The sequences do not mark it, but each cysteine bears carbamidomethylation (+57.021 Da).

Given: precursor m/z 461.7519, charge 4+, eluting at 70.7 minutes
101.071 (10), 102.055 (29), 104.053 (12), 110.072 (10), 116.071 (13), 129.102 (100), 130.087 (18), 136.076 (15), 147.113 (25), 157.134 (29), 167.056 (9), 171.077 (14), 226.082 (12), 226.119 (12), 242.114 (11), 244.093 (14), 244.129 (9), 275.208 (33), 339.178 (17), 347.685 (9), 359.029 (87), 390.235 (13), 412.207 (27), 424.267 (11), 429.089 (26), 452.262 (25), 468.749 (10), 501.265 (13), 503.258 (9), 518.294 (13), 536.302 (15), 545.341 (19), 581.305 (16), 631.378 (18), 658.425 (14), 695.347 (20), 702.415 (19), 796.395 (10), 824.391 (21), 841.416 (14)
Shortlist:
  QARLENELSTALQDKK (prob. 90%)
Mods: none | Matched intensity: 61% | Bond coverage: 7 of 15 | From protein: Nuclear mitotic apparatus protein 1 (Numa1, E9Q7G0) | Taxon: Mus musculus | Measured neutral mass: 1842.978 Da | Residues whose order the peaks leave open: Q1-E7, L8-T10
Fragment assignments: 147.113 -> y1 +K | 275.208 -> y2 +K | 390.235 -> y3 +D | 518.294 -> y4 +Q | 631.378 -> y5 +L | 702.415 -> y6 +A | 841.416 -> b7 | 129.102 -> y1-H2O | 130.087 -> y1-NH3 | 501.265 -> y4-NH3 | 339.178 -> b3-NH3 | 452.262 -> b4-NH3 | 581.305 -> b5-NH3 | 695.347 -> b6-NH3 | 347.685 -> b6-H2O++ | 824.391 -> b7-NH3 | 412.207 -> b7-H2O++ | 468.749 -> b8-H2O++ | 101.071 -> a1 | 226.082 -> int EN-H2O | 244.093 -> int EN | 244.129 -> int DK | 102.055 -> imm. E

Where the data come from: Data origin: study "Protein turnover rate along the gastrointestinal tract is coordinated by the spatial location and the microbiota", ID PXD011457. Sample origin: Mus musculus. Sample conditions: fraction: SAX fraction pH 11. Digestion was done with trypsin. Method used for fragmentation: HCD.